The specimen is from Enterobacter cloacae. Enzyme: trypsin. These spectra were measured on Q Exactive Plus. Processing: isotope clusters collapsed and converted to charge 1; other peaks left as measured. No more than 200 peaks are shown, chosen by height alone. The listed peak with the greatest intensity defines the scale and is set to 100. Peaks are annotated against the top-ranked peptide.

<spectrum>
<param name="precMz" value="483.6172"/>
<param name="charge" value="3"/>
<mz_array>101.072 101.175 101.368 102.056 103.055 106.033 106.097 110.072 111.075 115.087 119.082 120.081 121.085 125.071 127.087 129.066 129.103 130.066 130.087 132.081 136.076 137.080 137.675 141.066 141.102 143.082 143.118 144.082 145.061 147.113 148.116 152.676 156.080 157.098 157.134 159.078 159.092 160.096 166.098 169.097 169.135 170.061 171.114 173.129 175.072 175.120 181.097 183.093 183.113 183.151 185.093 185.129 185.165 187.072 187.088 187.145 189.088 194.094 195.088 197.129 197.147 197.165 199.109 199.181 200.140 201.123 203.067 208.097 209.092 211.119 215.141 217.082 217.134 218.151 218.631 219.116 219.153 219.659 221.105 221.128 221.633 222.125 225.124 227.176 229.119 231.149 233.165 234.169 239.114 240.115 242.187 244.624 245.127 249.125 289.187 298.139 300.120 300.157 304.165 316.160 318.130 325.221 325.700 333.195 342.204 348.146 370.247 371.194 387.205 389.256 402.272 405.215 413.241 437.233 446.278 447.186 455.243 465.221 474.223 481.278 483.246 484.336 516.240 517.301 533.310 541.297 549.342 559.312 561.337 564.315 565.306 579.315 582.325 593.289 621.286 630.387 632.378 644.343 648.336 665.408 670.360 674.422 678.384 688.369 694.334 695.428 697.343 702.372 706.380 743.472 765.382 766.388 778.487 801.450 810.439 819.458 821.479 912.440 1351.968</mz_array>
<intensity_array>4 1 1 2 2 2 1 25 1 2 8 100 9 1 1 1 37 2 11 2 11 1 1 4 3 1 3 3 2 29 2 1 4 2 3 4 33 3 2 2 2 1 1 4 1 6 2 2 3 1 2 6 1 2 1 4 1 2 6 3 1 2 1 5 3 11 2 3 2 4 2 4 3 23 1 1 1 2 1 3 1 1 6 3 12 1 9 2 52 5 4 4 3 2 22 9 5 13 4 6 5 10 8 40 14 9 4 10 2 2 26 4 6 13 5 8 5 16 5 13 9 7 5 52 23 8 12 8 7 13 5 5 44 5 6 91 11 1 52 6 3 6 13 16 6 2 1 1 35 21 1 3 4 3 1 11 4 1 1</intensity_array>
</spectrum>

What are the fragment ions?
102.056 [imm E], 120.081 [imm F], 121.085 [imm F M+1], 129.103 [y1-18], 130.087 [y1-17], 147.113 [y1], 148.116 [y1 M+1], 200.140 [y2-18], 201.123 [y2-17], 218.151 [y2], 219.153 [y2 M+1], 242.187 [b2], 289.187 [y3], 300.120 [SET-18 internal], 300.157 [DLA internal], 318.130 [SET internal], 342.204 [ILD internal], 371.194 [DLAA internal], 402.272 [y4], 413.241 [LDLA internal], 517.301 [y5], 541.297 [b5-18], 559.312 [b5], 630.387 [y6], 678.384 [a6], 688.369 [b6-18], 706.380 [b6], 743.472 [y7], 801.450 [b7-18], 819.458 [b7]

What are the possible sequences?
LKSETFILDLAAK
Match probability: 99%